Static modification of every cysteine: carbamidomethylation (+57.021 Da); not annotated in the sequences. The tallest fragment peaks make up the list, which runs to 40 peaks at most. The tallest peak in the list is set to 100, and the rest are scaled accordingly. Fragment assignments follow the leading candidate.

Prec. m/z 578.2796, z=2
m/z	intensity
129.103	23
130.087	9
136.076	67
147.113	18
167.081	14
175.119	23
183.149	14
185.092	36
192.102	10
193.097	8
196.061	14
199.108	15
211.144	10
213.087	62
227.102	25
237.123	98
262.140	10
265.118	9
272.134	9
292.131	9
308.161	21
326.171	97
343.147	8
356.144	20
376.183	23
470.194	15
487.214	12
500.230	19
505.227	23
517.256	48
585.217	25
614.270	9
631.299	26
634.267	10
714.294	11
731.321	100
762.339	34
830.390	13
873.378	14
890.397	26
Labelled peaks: 129.103 -> y1-H2O | 130.087 -> y1-NH3 | 147.113 -> y1 | 183.149 -> internal-PL-CO | 185.092 -> a2 | 199.108 -> internal-PE-CO | 211.144 -> internal-PL | 213.087 -> b2 | 227.102 -> internal-PE | 262.140 -> y2 | 308.161 -> b3-H2O | 326.171 -> b3 | 356.144 -> internal-PEE | 376.183 -> y3 | 487.214 -> y4-H2O | 505.227 -> y4 | 585.217 -> internal-PEEND | 634.267 -> y5 | 714.294 -> y6-NH3 | 731.321 -> y6 | 830.390 -> y7
Match: DPLVPEENDK (99%)
Mods: none | Elemental formula: C49H78N12O20 | Monoisotopic mass: 1154.5455 Da | Measured neutral mass: 1154.545 Da
Likely also present: TYQMNPMNR, charge 2, m/z 577.76; its peaks: 175.119 -> y1 | 265.118 -> b2 | 517.256 -> y4 | 631.299 -> y5 | 762.339 -> y6 | 890.397 -> y7

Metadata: Organisms in this study: Candida albicans and Proteus mirabilis HI4320. Recorded for this sample: strain: HI4320; medium: KBM cell culture medium; treatment: none (unconditioned medium); time: 5 h. Protease used: trypsin. The instrument in this experiment was Q Exactive HF.